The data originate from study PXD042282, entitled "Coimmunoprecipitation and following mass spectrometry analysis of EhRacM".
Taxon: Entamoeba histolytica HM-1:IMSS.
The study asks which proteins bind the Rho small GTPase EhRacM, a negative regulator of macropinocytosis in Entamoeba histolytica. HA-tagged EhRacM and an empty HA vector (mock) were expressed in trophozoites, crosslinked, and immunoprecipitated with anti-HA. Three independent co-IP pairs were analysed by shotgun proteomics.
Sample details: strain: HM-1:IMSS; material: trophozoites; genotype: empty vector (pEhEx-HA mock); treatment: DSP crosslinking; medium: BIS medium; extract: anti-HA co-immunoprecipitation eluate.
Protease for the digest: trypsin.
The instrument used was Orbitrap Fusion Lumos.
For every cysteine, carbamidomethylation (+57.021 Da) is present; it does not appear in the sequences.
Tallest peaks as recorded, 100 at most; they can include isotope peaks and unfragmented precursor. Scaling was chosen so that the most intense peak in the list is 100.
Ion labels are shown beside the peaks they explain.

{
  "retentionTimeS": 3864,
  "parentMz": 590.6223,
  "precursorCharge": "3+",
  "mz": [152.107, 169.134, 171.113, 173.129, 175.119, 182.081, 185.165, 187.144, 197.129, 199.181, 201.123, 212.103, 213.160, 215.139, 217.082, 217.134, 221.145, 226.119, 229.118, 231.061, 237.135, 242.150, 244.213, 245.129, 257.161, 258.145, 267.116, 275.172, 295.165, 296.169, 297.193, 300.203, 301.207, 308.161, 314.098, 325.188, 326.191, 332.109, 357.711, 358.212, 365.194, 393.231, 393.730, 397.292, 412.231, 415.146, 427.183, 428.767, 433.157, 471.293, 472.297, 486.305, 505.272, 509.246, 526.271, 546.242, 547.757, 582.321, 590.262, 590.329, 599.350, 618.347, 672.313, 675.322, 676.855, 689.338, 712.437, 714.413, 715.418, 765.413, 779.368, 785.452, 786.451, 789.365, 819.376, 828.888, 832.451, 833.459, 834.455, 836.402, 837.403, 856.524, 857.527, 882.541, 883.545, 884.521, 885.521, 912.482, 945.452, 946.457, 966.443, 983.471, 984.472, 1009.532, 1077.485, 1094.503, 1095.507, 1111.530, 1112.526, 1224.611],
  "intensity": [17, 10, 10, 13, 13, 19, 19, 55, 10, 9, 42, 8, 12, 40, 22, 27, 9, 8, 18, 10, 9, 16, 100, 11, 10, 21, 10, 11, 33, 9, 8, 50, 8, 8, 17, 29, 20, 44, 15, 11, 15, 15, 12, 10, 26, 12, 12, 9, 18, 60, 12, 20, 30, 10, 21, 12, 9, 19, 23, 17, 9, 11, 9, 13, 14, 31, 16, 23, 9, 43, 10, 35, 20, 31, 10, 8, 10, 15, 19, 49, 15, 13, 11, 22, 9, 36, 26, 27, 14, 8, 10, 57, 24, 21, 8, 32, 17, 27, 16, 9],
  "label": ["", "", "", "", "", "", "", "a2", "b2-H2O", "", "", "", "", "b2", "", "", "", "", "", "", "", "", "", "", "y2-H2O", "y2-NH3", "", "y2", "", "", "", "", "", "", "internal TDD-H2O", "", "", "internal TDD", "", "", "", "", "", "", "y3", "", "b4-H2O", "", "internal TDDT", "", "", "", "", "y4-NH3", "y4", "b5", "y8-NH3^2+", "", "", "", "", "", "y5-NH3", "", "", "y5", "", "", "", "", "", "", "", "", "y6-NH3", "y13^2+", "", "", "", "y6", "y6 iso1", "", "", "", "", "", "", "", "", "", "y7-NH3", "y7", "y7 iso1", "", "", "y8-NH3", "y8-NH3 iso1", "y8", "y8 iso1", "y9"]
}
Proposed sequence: LTDDTLQFFYNHQK (confidence 0.99)
PTMs: none
Calculated monoisotopic mass: 1768.8420 Da
Precursor error: +1.7 ppm
From protein: FPL domain-containing protein (EHI_069620, C4LWP9)
Position in protein: 142-155
Observed mass: 1768.845 Da